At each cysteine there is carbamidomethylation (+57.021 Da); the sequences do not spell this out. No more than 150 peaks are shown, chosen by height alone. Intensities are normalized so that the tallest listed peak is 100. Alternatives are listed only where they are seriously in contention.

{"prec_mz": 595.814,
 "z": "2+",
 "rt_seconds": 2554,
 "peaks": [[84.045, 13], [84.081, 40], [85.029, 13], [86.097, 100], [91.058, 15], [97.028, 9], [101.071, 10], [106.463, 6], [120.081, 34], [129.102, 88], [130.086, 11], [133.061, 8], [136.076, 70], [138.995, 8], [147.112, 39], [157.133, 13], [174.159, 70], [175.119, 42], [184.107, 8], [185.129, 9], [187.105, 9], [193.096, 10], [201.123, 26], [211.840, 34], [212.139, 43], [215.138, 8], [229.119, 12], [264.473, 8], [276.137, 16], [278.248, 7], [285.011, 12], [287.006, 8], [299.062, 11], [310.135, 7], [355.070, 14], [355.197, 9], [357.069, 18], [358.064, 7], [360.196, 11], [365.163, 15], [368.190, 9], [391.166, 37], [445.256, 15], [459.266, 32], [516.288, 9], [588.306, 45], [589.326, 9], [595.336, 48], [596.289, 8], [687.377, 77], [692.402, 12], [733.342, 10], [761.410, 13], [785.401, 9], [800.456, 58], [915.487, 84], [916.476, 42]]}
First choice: M[+15.9949]KDIVEVAGGR
Confidence: almost certain
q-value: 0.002; Precursor neutral mass: 1189.613 Da; Residues whose order the peaks leave open: M1-K2, A8-G10
Annotation: 84.045 is imm. E-H2O, 84.081 is imm. K-NH3, 86.097 is imm. L/I, 175.119 is y1, 212.139 is b2-CH4SO, 276.137 is b2, 360.196 is y4, 391.166 is b3, 459.266 is y5, 588.306 is y6, 687.377 is y7, 800.456 is y8, 915.487 is y9

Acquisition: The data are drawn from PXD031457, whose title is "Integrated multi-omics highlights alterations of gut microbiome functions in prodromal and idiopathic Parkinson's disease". Sample conditions: organism: human gut metagenome; material: feces; clinical group: idiopathic REM sleep behaviour disorder. Protein digestion was performed with trypsin. Instrument of acquisition: Q Exactive HF.